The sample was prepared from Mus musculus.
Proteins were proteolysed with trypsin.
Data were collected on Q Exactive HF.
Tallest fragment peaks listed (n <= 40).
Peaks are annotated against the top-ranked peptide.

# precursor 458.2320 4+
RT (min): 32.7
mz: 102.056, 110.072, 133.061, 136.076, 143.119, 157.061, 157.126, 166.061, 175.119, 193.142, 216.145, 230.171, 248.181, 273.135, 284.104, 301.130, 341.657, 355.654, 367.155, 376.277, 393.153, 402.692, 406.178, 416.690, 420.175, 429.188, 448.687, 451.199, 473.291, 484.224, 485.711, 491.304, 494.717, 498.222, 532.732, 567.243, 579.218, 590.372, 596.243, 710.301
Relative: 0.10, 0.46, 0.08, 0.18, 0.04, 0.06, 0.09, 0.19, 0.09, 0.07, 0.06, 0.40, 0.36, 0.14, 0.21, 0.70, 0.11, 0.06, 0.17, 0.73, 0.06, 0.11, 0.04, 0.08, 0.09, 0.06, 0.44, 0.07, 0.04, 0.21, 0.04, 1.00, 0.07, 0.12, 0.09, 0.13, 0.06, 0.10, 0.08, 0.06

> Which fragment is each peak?
y1 +K(+229.16) at 376.277 | y2 +D at 491.304 | y3 +V at 590.372 | b2 +YH at 301.130 | b3 +Q at 429.188 | b6 +SGH at 710.301 | b6++ at 355.654 | b7++ +E at 420.175 | b8++ +G at 448.687 | b9++ +V at 498.222 | y2-H2O at 473.291 | b10-H2O++ at 532.732 | a2 at 273.135 | E immonium at 102.056 | H immonium at 110.072 | Y immonium at 136.076 | tag ion at 230.171

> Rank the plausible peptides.
YHQSGHEGVSSAVDK(+229.16)
Confidence: secure

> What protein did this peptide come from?
CD151 antigen (Cd151, O35566), residues 134 to 148.

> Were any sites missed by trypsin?
Missed cleavages: none.